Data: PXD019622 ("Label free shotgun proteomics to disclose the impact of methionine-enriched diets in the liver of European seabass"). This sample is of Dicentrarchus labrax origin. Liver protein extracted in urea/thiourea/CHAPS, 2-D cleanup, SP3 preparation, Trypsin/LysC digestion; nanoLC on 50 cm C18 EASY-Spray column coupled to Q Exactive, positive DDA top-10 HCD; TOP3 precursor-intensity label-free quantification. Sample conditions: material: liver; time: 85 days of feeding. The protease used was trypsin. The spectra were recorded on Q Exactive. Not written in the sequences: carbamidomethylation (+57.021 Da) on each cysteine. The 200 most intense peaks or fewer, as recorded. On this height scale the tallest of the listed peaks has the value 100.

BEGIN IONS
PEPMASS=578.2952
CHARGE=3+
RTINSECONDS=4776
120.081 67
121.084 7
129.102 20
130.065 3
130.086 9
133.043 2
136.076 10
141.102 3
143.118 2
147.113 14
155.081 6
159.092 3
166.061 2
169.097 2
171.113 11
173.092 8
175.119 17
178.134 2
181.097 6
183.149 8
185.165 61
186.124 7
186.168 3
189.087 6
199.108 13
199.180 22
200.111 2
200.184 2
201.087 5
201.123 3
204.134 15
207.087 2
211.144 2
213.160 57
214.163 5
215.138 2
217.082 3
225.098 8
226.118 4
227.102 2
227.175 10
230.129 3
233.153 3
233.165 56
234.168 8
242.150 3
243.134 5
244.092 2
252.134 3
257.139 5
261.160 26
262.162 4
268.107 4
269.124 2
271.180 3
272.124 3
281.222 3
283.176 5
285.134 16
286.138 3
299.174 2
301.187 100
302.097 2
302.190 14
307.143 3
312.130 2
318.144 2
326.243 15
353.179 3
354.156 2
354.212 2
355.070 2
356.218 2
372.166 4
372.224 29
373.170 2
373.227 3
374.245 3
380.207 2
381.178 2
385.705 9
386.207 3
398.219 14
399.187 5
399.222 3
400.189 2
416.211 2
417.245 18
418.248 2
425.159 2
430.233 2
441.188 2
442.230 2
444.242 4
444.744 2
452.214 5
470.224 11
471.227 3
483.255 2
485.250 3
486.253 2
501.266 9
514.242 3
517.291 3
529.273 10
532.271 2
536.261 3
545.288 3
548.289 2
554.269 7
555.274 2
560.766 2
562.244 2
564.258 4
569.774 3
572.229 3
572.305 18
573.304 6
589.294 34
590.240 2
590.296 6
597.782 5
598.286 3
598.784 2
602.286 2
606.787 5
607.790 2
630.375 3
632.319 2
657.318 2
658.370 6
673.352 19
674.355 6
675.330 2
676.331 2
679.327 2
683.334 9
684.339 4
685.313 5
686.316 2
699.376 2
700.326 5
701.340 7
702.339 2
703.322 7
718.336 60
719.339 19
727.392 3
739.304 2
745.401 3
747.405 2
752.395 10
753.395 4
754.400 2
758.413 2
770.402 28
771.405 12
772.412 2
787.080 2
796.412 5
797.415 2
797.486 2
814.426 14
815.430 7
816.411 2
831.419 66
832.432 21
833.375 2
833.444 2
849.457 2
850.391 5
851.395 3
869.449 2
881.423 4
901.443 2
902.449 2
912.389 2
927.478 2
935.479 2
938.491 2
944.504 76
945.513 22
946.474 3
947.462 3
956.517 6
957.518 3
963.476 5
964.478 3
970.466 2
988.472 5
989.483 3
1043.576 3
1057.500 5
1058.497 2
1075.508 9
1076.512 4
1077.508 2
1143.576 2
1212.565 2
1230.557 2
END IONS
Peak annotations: y1 (147.113); y2 (204.134); y3 (301.187); y4 (372.224); y5 (501.266); y6 (572.305); y7 (673.352); y8 (770.402); y8++ (385.705); y9 (901.443); y10 (988.472); y11 (1075.508); y12 (1212.565); y12++ (606.787); b2 (261.160); b3 (374.245); b5 (658.370); b6 (745.401); b8 (963.476); y1-H2O (129.102); y1-NH3 (130.086); y2-H2O (186.124); y3-H2O (283.176); y4-H2O (354.212); y5-H2O (483.255); y8-H2O (752.395); y10-H2O (970.466); y11-H2O (1057.500); y12-H2O++ (597.782); b6-H2O (727.392); b7-H2O (814.426); a2 (233.165); a5 (630.375); a8 (935.479); int(APG) (226.118); int(AEA) (272.124); int(HSS) (312.130); int(FHS-H2O) (354.156); int(FHS) (372.166); int(TAEA) (373.170); int(IFH) (398.219); int(PTAE) (399.187); int(PTAEA) (470.224); int(IFHS) (485.250); int(FIFH) (545.288); imm(F) (120.081); imm(F) 13C (121.084); a2 13C (234.168); b2 13C (262.162); y3 13C (302.190); y4 13C (373.227); y8++ 13C (386.207); int(IFH) 13C (399.222); int(PTAE) 13C (400.189); int(PTAEA) 13C (471.227); y6 13C (573.304); y12-H2O++ 13C (598.286); y12-H2O++ 13C2 (598.784); y7 13C (674.355); y8-H2O 13C (753.395); y8-H2O 13C2 (754.400); y8 13C (771.405); y8 13C2 (772.412); b7-H2O 13C (815.430); y9 13C (902.449); b8 13C (964.478); y10 13C (989.483); y11-H2O 13C (1058.497); y11 13C (1076.512); y11 13C2 (1077.508)
Best hit: LFIFHSSMPTAEAPGK - confident, 99%
PTMs: none | Mass error: -1.0 ppm | Intensity explained: 43% | Bonds covered: 14 of 15 | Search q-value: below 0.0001 | Taxon: Dicentrarchus labrax | Neutral mass: 1731.864 Da | Residues the ladder does not order: L1-F2
Apparently also in the isolation window: QFTTMELMR (2+, m/z 578.78): y1 (175.119); y4 (548.289); y5 (679.327); b7 (851.395); y7 (881.423)